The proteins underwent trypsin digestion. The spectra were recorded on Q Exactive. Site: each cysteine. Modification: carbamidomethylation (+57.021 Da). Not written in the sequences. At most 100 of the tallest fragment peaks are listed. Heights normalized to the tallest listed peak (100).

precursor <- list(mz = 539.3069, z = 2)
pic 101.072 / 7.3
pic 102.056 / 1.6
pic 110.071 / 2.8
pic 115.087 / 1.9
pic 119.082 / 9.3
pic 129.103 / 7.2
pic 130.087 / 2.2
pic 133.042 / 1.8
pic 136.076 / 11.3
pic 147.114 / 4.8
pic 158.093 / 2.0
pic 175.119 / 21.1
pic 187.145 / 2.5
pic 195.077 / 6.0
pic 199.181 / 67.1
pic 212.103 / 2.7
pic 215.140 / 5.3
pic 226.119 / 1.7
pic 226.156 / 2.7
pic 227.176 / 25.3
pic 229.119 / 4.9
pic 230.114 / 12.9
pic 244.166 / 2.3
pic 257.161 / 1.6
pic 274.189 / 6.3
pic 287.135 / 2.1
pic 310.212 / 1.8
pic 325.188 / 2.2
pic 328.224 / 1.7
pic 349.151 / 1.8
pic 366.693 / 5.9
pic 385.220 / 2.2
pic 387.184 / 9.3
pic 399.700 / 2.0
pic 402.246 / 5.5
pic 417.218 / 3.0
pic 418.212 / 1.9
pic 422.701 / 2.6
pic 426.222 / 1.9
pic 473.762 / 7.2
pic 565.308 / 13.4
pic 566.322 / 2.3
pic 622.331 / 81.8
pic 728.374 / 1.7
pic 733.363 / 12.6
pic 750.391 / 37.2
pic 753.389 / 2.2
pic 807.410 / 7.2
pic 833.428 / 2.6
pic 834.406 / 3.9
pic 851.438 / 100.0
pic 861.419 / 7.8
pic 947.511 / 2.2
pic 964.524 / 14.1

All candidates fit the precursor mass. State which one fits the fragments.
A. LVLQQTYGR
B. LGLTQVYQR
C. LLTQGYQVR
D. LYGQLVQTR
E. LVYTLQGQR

Option C.

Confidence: firm, 99%
Labelled peaks:
175.119	y1
274.189	y2
402.246	y3
565.308	y4
622.331	y5
750.391	y6
851.438	y7
426.222	y7++
964.524	y8
227.176	b2
328.224	b3
158.093	y1-NH3
257.161	y2-NH3
385.220	y3-NH3
733.363	y6-NH3
833.428	y7-H2O
834.406	y7-NH3
417.218	y7-H2O++
473.762	y8-H2O++
310.212	b3-H2O
199.181	a2
187.145	int(LT-CO)
212.103	int(TQ-H2O)
215.140	int(LT)
230.114	int(TQ)
287.135	int(TQG)
349.151	int(QGY)
101.072	Q immonium
136.076	Y immonium